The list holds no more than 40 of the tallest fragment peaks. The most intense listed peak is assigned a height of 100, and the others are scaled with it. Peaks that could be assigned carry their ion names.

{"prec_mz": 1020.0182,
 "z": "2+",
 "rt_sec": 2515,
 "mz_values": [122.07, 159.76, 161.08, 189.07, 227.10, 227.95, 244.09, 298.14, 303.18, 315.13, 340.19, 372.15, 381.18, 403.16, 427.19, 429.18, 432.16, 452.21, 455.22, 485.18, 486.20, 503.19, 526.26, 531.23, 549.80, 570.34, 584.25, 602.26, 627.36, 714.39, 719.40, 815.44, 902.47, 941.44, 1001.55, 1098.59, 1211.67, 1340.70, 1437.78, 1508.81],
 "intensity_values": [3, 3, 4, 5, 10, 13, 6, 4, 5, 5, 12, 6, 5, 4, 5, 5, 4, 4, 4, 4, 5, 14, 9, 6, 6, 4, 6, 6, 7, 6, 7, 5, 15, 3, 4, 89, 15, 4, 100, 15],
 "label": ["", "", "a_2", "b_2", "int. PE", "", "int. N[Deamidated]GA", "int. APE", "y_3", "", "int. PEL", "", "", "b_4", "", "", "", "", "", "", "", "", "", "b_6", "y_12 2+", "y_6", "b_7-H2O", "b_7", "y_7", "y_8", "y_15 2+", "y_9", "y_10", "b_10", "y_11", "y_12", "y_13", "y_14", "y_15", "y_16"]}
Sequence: GMVN[Deamidated]GAAPELPVSTSGPVAGAR - 0.95
PTMs: deamidation on N4; Elemental formula: C86H143N25O30S; Calculated monoisotopic mass: 2038.0153 Da; Mass error: +3.2 ppm; Backbone bonds with an ion: 14 of 21; Observed mass: 2038.022 Da; Residues the ladder does not order: G1-M2, V3-N4, G5-A6, P17-A19, G20-R22

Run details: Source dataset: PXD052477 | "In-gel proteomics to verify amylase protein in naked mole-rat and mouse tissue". Species listed for the study: Mus musculus and Heterocephalus glaber. Tissue homogenized in RIPA, SDS-PAGE, gel bands (22-65 kDa) excised, reduced, alkylated, trypsin digested, StageTip cleanup; nanoLC C18 on Orbitrap Exploris 480 with FAIMS (-40/-60 V), DDA top 12. Sample conditions: extract: in-gel tryptic digest. The protease used was trypsin. Which instrument and fragmentation? Orbitrap Exploris 480 and HCD.